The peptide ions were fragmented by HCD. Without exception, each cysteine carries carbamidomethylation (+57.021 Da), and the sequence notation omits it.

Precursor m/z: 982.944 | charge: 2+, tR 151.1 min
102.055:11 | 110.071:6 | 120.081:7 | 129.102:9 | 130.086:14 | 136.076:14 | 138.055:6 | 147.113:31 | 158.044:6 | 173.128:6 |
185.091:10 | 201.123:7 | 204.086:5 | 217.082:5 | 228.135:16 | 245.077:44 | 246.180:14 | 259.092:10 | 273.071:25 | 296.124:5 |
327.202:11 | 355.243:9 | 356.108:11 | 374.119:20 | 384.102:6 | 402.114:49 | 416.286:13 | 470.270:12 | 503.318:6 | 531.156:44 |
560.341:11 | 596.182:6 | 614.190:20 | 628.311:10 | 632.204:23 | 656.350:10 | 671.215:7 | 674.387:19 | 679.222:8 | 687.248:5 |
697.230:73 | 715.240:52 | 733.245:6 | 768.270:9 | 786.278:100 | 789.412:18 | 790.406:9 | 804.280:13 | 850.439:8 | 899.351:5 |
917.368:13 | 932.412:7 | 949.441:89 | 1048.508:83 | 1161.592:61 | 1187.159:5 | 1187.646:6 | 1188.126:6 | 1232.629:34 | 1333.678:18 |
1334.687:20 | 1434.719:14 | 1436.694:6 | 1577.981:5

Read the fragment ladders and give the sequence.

A precursor at m/z 982.944 with charge 2+ means a neutral mass of 1963.873 Da.

y ladder from the C-terminus, baseline water + proton = 19.018:
y1 147.113: +128.095 = K
y2 246.180: +99.067 = V
y4 416.286: +170.106 = a gap that could be A + V, or G + L/I
y5 503.318: +87.032 = S
y6 560.341: +57.023 = G
y7 674.387: +114.046 = N
y8 789.412: +115.025 = D
y9 949.441: +160.029 = C(+57.02)
y10 1048.508: +99.067 = V
y11 1161.592: +113.084 = L/I
y12 1232.629: +71.037 = A
y13 1333.678: +101.049 = T
y14 1434.719: +101.041 = T
MH+ - last y ion: 530.16 = an unread stretch

The b ions, taken from the N-terminus, build up from a proton (1.007):
b1 158.044: +157.037 = D with the terminal +42.01
b2 273.071: +115.027 = D
b3 402.114: +129.043 = E
b4 531.156: +129.042 = E
b5 632.204: +101.048 = T
b6 733.245: +101.041 = T
b8 917.368: +184.123 = a gap that could be A + L/I

These steps get as far as [+42.0106]-DDEETTALVCDNGS[170.106 Da]VK, leaving the gaps open. Each L may be isoleucine.

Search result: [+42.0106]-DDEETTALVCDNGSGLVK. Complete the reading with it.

170.106 Da is GL, whose residues add up to 170.106.
Its calculated mass is 1963.868 Da, and the precursor gives 1963.873.

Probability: 99%
Interpreted peaks: imm(E) (102.055) | y1-H2O (129.102) | y1-NH3 (130.086) | y1 (147.113) | b1 (158.044) | a2 (245.077) | y2 (246.180) | internal-EE (259.092) | b2 (273.071) | a3 (374.119) | b3-H2O (384.102) | b3 (402.114) | y4 (416.286) | y5 (503.318) | b4 (531.156) | y6 (560.341) | b5-H2O (614.190) | b5 (632.204) | y7 (674.387) | b6-H2O (715.240) | b6 (733.245) | b7-H2O (786.278) | y8 (789.412) | b8 (917.368) | y9-NH3 (932.412) | y9 (949.441) | y10 (1048.508) | y11 (1161.592) | y12 (1232.629) | y13 (1333.678) | y13 isotope (1334.687) | y14 (1434.719)